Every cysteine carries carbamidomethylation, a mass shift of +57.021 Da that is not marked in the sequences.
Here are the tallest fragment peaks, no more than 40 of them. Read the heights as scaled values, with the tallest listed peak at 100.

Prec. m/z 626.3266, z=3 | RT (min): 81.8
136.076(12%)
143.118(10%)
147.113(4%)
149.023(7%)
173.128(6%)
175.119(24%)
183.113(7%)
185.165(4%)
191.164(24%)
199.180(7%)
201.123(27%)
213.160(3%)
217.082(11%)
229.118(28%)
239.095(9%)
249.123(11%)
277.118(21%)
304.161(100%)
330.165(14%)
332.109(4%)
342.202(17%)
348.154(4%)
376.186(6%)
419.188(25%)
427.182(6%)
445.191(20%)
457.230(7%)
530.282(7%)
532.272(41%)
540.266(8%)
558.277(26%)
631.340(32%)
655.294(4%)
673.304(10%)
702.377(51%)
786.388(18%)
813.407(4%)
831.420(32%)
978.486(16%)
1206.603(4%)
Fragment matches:
y1 175.119
internal-VI-28 185.165
a2 201.123
internal-VI 213.160
internal-N(deam)T 217.082
b2 229.118
internal-FE-28 249.123
internal-FE 277.118
y2 304.161
b3 330.165
internal-N(deam)TD 332.109
internal-DII 342.202
internal-FEA 348.154
internal-DIF 376.186
y3 419.188
b4-18 427.182
b4 445.191
internal-DIID 457.230
a5 530.282
y4 532.272
b5-18 540.266
b5 558.277
y5 631.340
y6 702.377
b7 786.388
y7-18 813.407
y7 831.420
y8 978.486
y10 1206.603
Proposed peptide: LN(deam)TDIIDIFEAVIDER [98%]
Mods: deamidation on N2; Theoretical neutral mass: 1875.9466 Da; Precursor mass error: +6.1 ppm; Share of listed intensity explained: 85%; From protein: Phosphoribosylamine--glycine ligase (purD, A3DEU8); Position in protein: 300-315; Taxon: Acetivibrio thermocellus; Measured neutral mass: 1875.958 Da; Residues the ladder does not order: L1-N2

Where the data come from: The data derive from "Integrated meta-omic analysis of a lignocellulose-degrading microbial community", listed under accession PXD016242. Recorded for this sample: organism: SEM1b microbial consortium (Ruminiclostridium thermocellum, Coprothermobacter proteolyticus, Methanothermobacter thermautotrophicus and others); material: cells from culture; medium: spruce cellulose medium; time: 23 h. Proteins were subjected to digestion with trypsin. Fragmentation by HCD; spectra measured on Q Exactive.